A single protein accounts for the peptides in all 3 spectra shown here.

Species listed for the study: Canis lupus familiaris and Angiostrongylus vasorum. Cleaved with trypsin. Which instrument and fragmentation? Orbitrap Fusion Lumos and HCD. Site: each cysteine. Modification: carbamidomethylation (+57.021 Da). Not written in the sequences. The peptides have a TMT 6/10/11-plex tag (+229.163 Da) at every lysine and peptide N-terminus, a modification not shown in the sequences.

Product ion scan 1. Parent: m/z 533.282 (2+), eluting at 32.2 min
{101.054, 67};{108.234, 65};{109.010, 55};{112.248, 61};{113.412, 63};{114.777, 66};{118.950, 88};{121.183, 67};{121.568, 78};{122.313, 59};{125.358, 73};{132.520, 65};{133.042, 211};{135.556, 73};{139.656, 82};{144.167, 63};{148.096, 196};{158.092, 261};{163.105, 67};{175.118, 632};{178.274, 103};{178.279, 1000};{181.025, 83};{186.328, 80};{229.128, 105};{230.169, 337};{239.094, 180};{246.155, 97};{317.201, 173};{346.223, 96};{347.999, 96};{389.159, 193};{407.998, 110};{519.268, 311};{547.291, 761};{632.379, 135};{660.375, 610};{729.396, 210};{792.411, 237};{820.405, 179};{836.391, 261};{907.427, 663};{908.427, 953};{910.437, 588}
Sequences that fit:
1. STELCAR (confidence 0.98)
Annotation:
Imm-C(cam): 133.04
y1-NH3+: 158.09
y1+: 175.12
y2-NH3+: 229.13
intact tag: 230.17
y2+: 246.16
b1+: 317.20
y3-NH3+: 389.16
y4+: 519.27
b3+: 547.29
a4+: 632.38
b4+: 660.38
a5+: 792.41
b5+: 820.41

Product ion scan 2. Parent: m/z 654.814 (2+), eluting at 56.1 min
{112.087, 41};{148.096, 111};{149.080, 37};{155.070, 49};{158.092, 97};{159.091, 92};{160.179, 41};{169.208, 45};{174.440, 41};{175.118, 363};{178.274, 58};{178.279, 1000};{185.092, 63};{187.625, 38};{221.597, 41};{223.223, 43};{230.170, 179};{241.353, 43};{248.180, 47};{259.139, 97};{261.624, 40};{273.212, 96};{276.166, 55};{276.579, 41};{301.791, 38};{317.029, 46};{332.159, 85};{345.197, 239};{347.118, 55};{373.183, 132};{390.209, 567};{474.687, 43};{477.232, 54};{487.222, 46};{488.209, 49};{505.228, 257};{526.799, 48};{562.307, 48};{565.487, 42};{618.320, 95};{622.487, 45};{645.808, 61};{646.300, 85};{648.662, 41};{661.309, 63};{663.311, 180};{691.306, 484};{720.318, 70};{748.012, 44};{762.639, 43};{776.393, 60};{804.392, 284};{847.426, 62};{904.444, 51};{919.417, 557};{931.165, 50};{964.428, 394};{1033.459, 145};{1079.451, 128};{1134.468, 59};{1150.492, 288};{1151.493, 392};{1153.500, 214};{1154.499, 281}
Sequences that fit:
1. DCWIDNTR (confidence 0.99)
Annotation:
Imm-R-NH3: 112.09
y1-NH3+: 158.09
Imm-W: 159.09
y1+: 175.12
intact tag: 230.17
y2-NH3+: 259.14
y2+: 276.17
b1+: 345.20
CW internal: 347.12
y3-NH3+: 373.18
y3+: 390.21
a2+: 477.23
y4-H2O+: 487.22
y4-NH3+: 488.21
b2+: 505.23
y5+: 618.32
precursor-H2O++: 645.81
precursor-NH3++: 646.30
a3+: 663.31
b3+: 691.31
a4+: 776.39
b4+: 804.39
b5+: 919.42
y7+: 964.43
b6+: 1033.46

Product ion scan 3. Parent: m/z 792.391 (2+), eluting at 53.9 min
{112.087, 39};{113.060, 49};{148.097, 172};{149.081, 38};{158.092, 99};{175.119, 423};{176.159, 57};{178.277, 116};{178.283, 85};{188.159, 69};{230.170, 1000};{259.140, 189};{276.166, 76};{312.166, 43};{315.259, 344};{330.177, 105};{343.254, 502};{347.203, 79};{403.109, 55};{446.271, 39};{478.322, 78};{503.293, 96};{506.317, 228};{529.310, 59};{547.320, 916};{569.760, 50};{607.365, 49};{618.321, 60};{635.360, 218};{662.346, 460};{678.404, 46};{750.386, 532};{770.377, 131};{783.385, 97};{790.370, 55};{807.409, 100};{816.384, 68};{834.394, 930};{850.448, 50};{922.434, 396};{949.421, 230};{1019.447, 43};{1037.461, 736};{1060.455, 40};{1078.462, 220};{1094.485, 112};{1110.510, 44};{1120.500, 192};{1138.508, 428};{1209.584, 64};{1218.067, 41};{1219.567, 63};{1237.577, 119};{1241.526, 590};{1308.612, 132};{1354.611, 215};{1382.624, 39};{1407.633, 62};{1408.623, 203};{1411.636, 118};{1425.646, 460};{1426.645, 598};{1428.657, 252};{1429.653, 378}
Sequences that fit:
1. LYEDGDDTVATR (confidence 0.99)
Annotation:
Imm-R-NH3: 112.09
y1-NH3+: 158.09
y1+: 175.12
intact tag: 230.17
y2-NH3+: 259.14
y2+: 276.17
a1+: 315.26
y3-NH3+: 330.18
b1+: 343.25
y3+: 347.20
DGDD internal: 403.11
y4+: 446.27
a2+: 478.32
b2+: 506.32
y5-H2O+: 529.31
y5+: 547.32
a3+: 607.37
b3+: 635.36
y6+: 662.35
b4+: 750.39
precursor-H2O++: 783.39
b5+: 807.41
y8-H2O+: 816.38
y8+: 834.39
b6+: 922.43
y9+: 949.42
b7-H2O+: 1019.45
b7+: 1037.46
y10-H2O+: 1060.46
y10+: 1078.46
a8+: 1110.51
b8-H2O+: 1120.50
b8+: 1138.51
a9+: 1209.58
b9-H2O+: 1219.57
b9+: 1237.58
y11+: 1241.53
b10+: 1308.61

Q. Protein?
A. Phosphatidylcholine-sterol acyltransferase (SLC12A4, A0A8C0SJ23, Canis lupus).

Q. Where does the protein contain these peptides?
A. DCWIDNTR (1155-1162), LYEDGDDTVATR (1422-1433), STELCAR (1434-1440).

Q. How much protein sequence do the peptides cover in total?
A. They cover 27 of 1498 residues (2%).